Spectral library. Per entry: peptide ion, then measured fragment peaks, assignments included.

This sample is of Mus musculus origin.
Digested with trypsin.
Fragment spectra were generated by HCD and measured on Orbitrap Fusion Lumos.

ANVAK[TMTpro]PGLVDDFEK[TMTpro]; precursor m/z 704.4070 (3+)
120.0810 52 imm. F
141.0659 63
155.0816 257 int PG
158.0925 45 a_2+
169.0609 143 b_2-NH3+
175.1188 70
178.2600 102
186.0875 761 b_2+
186.1238 83 int NV-CO
214.1185 56 int NV
230.1706 180
240.1344 88
240.1709 73
268.1300 50 b_3-NH3+
268.1659 357 int PGL
285.1561 426 b_3+
305.2148 664 cleaved tag
311.1716 90
339.1669 48 b_4-NH3+
339.2396 126
345.2172 45
356.1929 62 b_4+
367.2352 86 int PGLV
388.2883 999
394.7509 45 b_5++
405.3145 98
419.2578 52
451.3206 526 y_1+
459.1917 45
461.3051 214
482.2620 135 int PGLVD
487.3204 61
504.3474 563 int AK[TMTpro]
528.3298 68 b_8++
532.3423 204
562.3521 71 y_2-H2O+
575.3839 43
580.3630 416 y_2+
597.2886 86 int PGLVDD
603.4161 188 int VAK[TMTpro]
618.3908 69
662.3630 94 y_9++
662.8626 100 y_9++ iso1
689.4265 46
694.7130 45
717.4604 48 int NVAK[TMTpro]
727.4324 371 y_3+
745.4543 42
760.5009 121 a_5+
788.4964 437 b_5+
842.4592 247 y_4+
878.5137 51 y_10++
879.0170 61 y_10++ iso1
914.5350 60
957.4869 456 y_5+
976.5082 119
978.0147 125
1056.5564 183 y_6+
1226.6619 45 y_8+
1227.6627 51 y_8+ iso1
1251.6556 89
1252.6613 99
1323.7140 275 y_9+
1324.7157 294 y_9+ iso1
Estimated confidence: very strong

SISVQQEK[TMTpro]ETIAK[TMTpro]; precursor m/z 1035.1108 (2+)
103.3665 43
109.3856 37
114.0780 42
120.9982 45
178.2611 999
182.3974 52
201.1234 113 b_2+
204.9366 63
205.8295 55
223.4757 62
230.1706 156
283.5040 72
288.1557 117 b_3+
305.2150 135 cleaved tag
308.6465 69
324.9894 77
360.9554 65
364.4739 57
376.3711 56
414.0842 73
451.3202 158 y_1+
513.5421 69
522.2407 69
522.3561 166 y_2+
681.6908 76
733.0357 70
736.4886 88 y_4+
863.6160 84
891.5342 85 y_10++
1093.0986 78
1204.6840 81 b_8+
1333.7178 91 b_9+
1416.7939 72
Estimated confidence: very strong

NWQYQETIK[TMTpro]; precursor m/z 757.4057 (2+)
101.0711 220 imm. Q
110.0714 101
136.0759 102 imm. Y
142.0611 66
159.0919 244 imm. W
169.0764 50
170.1712 50
175.1189 70
177.4026 50
178.2562 425
178.2661 275
207.8860 52
210.0250 64
213.0892 55
230.1707 252
247.1083 138
256.1084 147
264.1357 100 int QY-CO
266.0776 86
273.1348 561 a_2+
283.1036 103
283.1200 89 b_2-H2O+
284.1035 150 b_2-NH3+
289.2637 50
292.1299 126 int QY
300.1308 59
301.1301 272 b_2+
305.2151 173 cleaved tag
312.8098 58
315.1463 77 int WQ
322.1165 56
323.2251 211
341.1476 58
348.2574 53
388.2884 109
403.1608 80 int YQE-H2O
412.1620 110 b_3-NH3+
420.1879 52 int QYQ
420.2436 59
421.1727 59 int YQE
429.1881 468 b_3+
450.3190 61
451.3205 999 y_1+
457.2091 59
540.5431 56
564.2638 66
564.4044 507 y_2+
592.2584 62 b_4+
597.2935 56
665.4543 475 y_3+
776.4861 126 y_4-H2O+
794.4941 287 y_4+
850.8400 56
887.5093 67
905.5290 131 y_5-NH3+
917.3202 58
922.5543 192 y_5+
981.5328 56
1050.5867 75
1085.6187 255 y_6+
1100.4816 55
1186.8822 60
1333.7236 73
1502.3580 57
Estimated confidence: very strong